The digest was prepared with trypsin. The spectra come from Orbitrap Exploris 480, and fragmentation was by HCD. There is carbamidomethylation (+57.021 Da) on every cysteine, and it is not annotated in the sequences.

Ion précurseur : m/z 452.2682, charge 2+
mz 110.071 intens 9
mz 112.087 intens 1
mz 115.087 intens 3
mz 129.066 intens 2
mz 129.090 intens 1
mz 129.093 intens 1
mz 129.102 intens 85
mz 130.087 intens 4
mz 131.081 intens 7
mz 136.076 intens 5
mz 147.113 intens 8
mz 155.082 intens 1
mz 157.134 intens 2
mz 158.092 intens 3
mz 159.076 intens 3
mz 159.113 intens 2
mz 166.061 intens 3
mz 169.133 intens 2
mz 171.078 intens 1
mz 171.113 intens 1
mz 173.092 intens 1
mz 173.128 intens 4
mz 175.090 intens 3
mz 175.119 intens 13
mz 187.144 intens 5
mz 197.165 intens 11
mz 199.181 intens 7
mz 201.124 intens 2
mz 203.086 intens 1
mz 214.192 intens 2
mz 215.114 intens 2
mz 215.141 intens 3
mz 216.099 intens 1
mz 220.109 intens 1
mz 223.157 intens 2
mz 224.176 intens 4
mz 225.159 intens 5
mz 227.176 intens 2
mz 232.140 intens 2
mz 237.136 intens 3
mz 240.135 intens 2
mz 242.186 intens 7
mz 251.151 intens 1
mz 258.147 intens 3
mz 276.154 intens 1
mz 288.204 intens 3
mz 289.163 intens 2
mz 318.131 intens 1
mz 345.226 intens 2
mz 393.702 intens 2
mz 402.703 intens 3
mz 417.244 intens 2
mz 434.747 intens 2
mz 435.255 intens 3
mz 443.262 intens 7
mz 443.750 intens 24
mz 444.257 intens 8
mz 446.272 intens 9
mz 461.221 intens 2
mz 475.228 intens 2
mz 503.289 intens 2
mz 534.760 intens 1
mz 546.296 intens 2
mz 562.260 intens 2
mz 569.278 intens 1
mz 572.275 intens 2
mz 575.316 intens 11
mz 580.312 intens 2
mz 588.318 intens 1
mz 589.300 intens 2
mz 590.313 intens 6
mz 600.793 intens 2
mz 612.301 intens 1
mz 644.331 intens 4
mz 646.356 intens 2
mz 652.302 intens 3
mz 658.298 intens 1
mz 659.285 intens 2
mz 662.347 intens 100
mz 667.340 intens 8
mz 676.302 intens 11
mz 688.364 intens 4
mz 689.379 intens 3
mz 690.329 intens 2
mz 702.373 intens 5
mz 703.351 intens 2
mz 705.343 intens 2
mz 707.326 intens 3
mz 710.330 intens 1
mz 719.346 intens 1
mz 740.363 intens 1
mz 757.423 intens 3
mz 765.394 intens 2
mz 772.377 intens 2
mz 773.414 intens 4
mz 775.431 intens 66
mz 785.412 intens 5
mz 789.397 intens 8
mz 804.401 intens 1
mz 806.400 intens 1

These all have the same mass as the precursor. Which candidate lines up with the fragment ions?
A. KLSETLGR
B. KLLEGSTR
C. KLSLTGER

Answer: A, KLSETLGR. The matched b and y ions number 8 for A, 4 for B and 5 for C.

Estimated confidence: very strong
Fragment ions: 112.09 -> immonium R-NH3 | 158.09 -> y1-NH3 | 171.11 -> int LG | 173.13 -> int LS-CO | 175.12 -> y1 | 187.14 -> int TL-CO | 201.12 -> int LS | 214.19 -> a2 | 215.11 -> y2-NH3 | 215.14 -> int TL | 224.18 -> b2-H2O | 225.16 -> b2-NH3 | 232.14 -> y2 | 242.19 -> b2 | 318.13 -> int SET | 345.23 -> y3 | 443.26 -> p-H2O(2+) | 443.75 -> p-NH3(2+) | 446.27 -> y4 | 575.32 -> y5 | 644.33 -> y6-H2O | 662.35 -> y6 | 757.42 -> y7-H2O | 775.43 -> y7
Probable second peptide in the scan: VHSYLER (2+, m/z 452.24): 237.14 -> b2 | 417.24 -> y3 | 580.31 -> y4 | 667.34 -> y5 | 804.40 -> y6